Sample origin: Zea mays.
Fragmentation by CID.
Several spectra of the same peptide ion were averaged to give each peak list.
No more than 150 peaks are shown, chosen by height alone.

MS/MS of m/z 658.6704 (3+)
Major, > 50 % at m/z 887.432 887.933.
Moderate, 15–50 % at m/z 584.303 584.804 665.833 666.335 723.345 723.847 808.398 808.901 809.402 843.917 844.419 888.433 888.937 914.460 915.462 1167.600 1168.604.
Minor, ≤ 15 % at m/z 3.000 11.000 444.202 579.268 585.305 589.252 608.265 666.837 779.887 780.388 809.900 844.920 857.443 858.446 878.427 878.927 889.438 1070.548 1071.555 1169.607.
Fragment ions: {"584.303": "y11(2+)", "584.804": "y11(2+) M+1", "585.305": "y11(2+) M+2", "665.833": "y12(2+)", "666.335": "y12(2+) M+1", "666.837": "y12(2+) M+2", "723.345": "y13(2+)", "723.847": "y13(2+) M+1", "779.887": "y14(2+)", "780.388": "y14(2+) M+1", "808.398": "y15(2+)", "808.901": "y15(2+) M+1", "809.402": "y15(2+) M+2", "809.900": "y15(2+) M+3", "843.917": "y16(2+)", "844.419": "y16(2+) M+1", "844.920": "y16(2+) M+2", "857.443": "y7", "858.446": "y7 M+1", "878.427": "y17-18(2+)", "878.927": "y17-18(2+) M+1", "887.432": "y17(2+)", "887.933": "y17(2+) M+1", "888.433": "y17(2+) M+2", "888.937": "y17(2+) M+3", "914.460": "y8", "915.462": "y8 M+1", "1070.548": "y10", "1071.555": "y10 M+1", "1167.600": "y11", "1168.604": "y11 M+1", "1169.607": "y11 M+2"}
Suggested sequence: SISAGLDYPGVGPEHSFLK
How sure: firm, 99%
Modified residues: none; Calculated mass: 1972.9894 Da; Share of listed intensity explained: 94%; Backbone bonds with an ion: 10 of 18